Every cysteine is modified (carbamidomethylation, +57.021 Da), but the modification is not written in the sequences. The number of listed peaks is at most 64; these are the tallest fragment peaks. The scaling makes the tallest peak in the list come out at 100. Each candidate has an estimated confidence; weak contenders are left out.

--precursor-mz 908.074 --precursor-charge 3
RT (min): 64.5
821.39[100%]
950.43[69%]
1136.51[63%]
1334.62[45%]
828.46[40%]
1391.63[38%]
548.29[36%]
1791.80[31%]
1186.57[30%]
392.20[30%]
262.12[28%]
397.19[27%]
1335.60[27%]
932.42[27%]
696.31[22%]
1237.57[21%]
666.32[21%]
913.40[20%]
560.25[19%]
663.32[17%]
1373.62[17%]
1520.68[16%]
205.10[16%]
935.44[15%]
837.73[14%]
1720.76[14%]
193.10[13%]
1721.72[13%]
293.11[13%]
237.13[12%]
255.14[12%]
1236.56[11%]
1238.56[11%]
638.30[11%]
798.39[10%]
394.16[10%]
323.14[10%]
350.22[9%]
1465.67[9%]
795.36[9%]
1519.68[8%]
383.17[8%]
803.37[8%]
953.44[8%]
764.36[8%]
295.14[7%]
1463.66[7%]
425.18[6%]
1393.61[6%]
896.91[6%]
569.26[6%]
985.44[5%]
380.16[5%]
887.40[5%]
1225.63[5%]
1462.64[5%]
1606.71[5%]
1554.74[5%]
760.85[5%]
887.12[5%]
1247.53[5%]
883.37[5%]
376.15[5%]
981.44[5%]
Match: GFGYYETIAGGSGAGPTWEGTDGVHVH
ID confidence: near certain
Explained intensity: 66%
Bond coverage: 19 of 26
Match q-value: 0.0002
Protein: 5-oxoprolinase (SMACR_03136, A0A8S8ZXX1)
Protein positions: 1162-1188
Organism: Sordaria macrospora
Peptide ends: one end was not made by the enzyme
Interpreted peaks: 255.14 y2 +VH, 392.20 y3 +H, 548.29 y5 +GV, 663.32 y6 +D, 764.36 y7 +T, 821.39 y8 +G, 950.43 y9 +E, 1136.51 y10 +W, 1237.57 y11 +T, 1334.62 y12 +P, 1391.63 y13 +G, 696.31 y13++, 1462.64 y14 +A, 1519.68 y15 +G, 1606.71 y16 +S, 1720.76 y18 +GG, 1791.80 y19 +A, 205.10 b2 +GF, 262.12 b3 +G, 425.18 b4 +Y, 237.13 y2-H2O, 803.37 y8-H2O, 932.42 y9-H2O, 1373.62 y13-H2O, 887.40 y19-H2O++, 913.40 b8-H2O, 397.19 a4, 293.11 int(YE), 376.15 int(YET-H2O), 394.16 int(YET), 1463.66 y14 iso1

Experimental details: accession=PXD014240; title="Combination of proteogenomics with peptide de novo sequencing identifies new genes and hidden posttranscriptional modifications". Material from Sordaria macrospora was analysed. Recorded for this sample: strain: R19027 (wild type); genotype: wild type; genome: PRJNA391581; material: mycelium; time: 7 days; medium: BMM liquid medium; method: trypsin digestion, pH 8. Proteins were digested with trypsin.